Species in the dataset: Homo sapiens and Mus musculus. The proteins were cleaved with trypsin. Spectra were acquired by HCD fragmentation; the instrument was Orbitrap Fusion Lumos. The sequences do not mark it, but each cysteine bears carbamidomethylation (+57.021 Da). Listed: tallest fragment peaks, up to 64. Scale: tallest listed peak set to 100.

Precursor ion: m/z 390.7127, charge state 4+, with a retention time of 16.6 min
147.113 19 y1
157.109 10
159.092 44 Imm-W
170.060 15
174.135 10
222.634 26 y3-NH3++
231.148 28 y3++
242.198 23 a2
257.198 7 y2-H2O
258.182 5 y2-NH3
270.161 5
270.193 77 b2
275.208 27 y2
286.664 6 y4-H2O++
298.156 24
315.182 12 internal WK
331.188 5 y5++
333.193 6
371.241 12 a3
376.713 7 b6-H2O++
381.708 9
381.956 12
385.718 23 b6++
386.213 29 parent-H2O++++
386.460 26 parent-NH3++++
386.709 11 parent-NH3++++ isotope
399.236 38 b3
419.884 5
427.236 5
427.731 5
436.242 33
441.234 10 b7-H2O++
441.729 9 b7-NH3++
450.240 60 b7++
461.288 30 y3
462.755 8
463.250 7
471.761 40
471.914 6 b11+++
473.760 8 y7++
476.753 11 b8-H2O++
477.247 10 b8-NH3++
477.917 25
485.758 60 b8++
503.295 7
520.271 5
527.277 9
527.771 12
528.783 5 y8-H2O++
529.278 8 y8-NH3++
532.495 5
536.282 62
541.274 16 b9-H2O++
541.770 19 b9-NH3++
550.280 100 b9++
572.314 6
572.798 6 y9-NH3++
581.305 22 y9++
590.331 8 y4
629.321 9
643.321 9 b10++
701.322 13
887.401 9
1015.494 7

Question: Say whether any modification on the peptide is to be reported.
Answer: Modifications to report: none.

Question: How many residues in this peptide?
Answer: A total of 12 residues.

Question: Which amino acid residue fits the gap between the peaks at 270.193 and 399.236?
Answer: The interval measures 129.043 and matches glutamate (E), residue mass 129.043.

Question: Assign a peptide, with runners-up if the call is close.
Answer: RLESQREAEWKK
Estimated confidence: almost certain